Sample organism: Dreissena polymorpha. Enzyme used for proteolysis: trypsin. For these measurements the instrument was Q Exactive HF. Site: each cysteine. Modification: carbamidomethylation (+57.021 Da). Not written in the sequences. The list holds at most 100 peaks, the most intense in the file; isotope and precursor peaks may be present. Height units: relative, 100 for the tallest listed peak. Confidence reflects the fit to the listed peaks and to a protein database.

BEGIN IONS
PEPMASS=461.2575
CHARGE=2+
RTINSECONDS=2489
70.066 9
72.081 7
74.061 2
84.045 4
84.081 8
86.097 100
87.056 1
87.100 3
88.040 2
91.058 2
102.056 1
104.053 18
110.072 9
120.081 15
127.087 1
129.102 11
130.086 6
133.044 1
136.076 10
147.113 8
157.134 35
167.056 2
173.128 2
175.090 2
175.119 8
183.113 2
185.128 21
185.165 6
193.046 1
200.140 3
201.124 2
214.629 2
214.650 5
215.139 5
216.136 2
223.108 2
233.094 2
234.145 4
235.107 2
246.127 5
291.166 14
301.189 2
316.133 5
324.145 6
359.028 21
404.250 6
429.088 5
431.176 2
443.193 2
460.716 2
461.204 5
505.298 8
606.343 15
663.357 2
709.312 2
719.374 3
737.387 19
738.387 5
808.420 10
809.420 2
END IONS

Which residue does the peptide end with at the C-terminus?
K = lysine.

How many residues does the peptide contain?
Length: 9 residues.

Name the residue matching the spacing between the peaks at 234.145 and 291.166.
It works out to 57.021, which fits glycine (G) (residue mass 57.021).

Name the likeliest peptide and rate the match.
LAMTTLGSK (0.99)

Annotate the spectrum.
74.06 → immonium T
84.08 → immonium K-NH3
86.10 → immonium L/I
87.10 → immonium L/I M+1
104.05 → immonium M
129.10 → y1-H2O
130.09 → y1-NH3
147.11 → y1
157.13 → a2
185.13 → b2
215.14 → internal-TL
216.14 → y2-H2O
233.09 → internal-MT
234.15 → y2
291.17 → y3
404.25 → y4
505.30 → y5
606.34 → y6
719.37 → y7-H2O
737.39 → y7
738.39 → y7 M+1
808.42 → y8
809.42 → y8 M+1

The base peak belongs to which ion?
m/z 86.097 is immonium L/I: the immonium ion of leucine or isoleucine.